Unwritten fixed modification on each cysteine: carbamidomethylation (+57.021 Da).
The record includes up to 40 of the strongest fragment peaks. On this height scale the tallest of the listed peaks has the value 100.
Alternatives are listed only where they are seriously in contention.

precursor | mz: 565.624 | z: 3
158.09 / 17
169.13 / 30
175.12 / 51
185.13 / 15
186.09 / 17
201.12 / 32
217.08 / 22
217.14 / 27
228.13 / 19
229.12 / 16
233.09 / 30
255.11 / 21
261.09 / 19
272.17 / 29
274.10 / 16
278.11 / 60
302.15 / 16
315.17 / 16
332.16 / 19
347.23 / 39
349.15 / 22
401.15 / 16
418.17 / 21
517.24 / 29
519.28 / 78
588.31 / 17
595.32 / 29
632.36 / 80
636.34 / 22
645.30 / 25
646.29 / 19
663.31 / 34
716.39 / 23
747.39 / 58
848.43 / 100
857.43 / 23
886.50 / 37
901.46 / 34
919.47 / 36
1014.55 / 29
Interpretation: YNASVQLATDIGDTVK
P(correct): 99%
Calculated mass: 1693.8523 Da
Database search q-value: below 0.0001
Species: Ruegeria pomeroyi
Observed mass: 1693.850 Da
Fragment matches:
mz,ion
158.09,int(NA-CO)
185.13,int(LA)
186.09,int(NA)
201.12,int(TV)
217.08,int(TD)
228.13,int(VQ)
229.12,int(DI)
261.09,b2-NH3
274.10,int(GDT)
278.11,b2
315.17,int(SVQ)
347.23,y3
349.15,b3
418.17,b4-H2O
517.24,b5-H2O
519.28,y5
632.36,y6
645.30,b6-H2O
646.29,b6-NH3
663.31,b6
747.39,y7
848.43,y8
901.46,y9-H2O
919.47,y9
1014.55,y10-H2O

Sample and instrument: Species in the dataset: Alteromonas macleodii and Ruegeria pomeroyi DSS-3. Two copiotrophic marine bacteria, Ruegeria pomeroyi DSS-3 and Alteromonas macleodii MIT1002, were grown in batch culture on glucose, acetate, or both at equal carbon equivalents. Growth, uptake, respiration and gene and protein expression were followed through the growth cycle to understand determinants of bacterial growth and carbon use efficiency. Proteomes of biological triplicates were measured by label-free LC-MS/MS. Sample details: strain: DSS-3; material: cells; medium: acetate. The proteins had been digested by trypsin. Instrument = Orbitrap Fusion.